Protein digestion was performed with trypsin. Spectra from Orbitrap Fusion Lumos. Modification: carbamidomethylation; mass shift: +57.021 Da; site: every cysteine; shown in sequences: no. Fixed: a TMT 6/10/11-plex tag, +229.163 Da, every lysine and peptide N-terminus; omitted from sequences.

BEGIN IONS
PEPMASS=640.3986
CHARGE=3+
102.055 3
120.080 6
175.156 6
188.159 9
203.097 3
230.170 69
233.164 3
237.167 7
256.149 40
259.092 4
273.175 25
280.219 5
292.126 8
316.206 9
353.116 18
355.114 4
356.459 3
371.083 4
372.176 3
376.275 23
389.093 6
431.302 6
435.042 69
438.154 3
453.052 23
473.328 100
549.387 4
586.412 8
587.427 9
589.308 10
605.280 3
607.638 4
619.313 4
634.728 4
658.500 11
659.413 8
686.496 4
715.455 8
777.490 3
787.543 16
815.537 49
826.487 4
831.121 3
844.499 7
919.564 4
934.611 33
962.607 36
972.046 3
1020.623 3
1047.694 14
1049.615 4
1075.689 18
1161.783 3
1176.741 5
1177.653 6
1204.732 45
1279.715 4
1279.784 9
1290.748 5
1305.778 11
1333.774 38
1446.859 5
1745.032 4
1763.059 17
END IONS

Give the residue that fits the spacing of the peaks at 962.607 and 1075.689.
Gap: 113.082 | Match: leucine or isoleucine (L/I) | Residue mass: 113.084

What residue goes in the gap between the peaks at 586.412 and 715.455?
The interval measures 129.043 and matches glutamate (E), residue mass 129.043.

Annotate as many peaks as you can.
376.275 y1, 473.328 y2, 237.167 y2^2, 586.412 y3, 715.455 y4, 844.499 y5, 587.427 b1, 686.496 b2, 815.537 b3, 962.607 b4, 1075.689 b5, 1204.732 b6, 1333.774 b7, 1446.859 b8, 826.487 y5-18, 658.500 a2, 787.543 a3, 934.611 a4, 1047.694 a5, 1176.741 a6, 1305.778 a7, 634.728 precursor-17^3, 259.092 internal EE, 372.176 internal IEE, 102.055 E immonium, 120.080 F immonium, 230.170 whole tag

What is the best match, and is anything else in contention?
KVEFIEELPK, probability 99%

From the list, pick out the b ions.
b1, b2, b3, b4, b5, b6, b7 and b8.

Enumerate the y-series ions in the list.
y1, y2, y3, y4 and y5.

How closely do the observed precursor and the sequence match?
That is an error of -0.4 ppm, since the calculated m/z is 640.3989.